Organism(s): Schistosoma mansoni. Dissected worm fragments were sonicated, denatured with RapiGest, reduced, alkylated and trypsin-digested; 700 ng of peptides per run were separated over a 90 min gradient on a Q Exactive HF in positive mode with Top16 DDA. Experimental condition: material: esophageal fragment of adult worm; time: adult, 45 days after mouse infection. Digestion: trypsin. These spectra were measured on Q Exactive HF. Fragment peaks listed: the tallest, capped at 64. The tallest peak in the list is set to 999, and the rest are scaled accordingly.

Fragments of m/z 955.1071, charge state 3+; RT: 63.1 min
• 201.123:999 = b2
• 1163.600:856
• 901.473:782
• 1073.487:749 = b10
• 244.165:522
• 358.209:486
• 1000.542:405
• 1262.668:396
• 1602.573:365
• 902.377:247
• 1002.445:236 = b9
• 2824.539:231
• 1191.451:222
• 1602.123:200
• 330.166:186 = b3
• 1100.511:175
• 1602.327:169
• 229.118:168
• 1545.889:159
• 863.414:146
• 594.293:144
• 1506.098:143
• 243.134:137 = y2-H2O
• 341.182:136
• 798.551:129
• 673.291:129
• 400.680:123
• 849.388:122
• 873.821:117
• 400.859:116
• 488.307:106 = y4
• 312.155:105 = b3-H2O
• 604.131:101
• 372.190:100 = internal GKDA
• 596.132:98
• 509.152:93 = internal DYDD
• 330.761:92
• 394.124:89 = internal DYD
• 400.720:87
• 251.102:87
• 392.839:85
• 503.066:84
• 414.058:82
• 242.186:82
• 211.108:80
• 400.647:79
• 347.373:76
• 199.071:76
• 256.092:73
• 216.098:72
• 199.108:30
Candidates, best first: {"TVEAWDGKDAPPTEEQDYDDLKVEL": "about even, 60%"}
Observed mass: 2862.299 Da
Further peaks fit a co-eluting peptide: EVTEEAGDAVVGESEVVYVNTSQINPK (3+, m/z 955.13): b2 (229.118); y2 (244.165); y3 (358.209); y8 (901.473); b9 (902.377); y9 (1000.542); b11 (1100.511); y10 (1163.600); y11 (1262.668)